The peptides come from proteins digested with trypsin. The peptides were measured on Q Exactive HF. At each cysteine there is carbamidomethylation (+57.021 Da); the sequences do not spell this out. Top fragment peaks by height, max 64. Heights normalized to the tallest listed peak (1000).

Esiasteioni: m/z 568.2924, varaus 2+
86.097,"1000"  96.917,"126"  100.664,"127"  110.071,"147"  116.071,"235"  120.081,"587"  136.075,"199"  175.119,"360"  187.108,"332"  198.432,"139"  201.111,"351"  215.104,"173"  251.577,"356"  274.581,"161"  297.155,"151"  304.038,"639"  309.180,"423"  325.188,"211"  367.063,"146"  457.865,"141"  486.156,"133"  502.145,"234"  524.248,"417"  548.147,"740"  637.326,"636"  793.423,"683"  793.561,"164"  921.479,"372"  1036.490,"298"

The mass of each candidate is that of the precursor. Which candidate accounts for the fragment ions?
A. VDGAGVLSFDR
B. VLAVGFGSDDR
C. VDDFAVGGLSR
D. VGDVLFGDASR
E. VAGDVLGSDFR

Candidate A: VDGAGVLSFDR. b and y ions that find a matching peak: 7 for A, 2 for B, 4 for C, 2 for D and 4 for E.

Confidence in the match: 99%
Fragment matches:
imm(L/I): 86.10
imm(F): 120.08
y1+: 175.12
a2+: 187.11
b2+: 215.10
y4+: 524.25
y5+: 637.33
y7+: 793.42
y9+: 921.48
y10+: 1036.49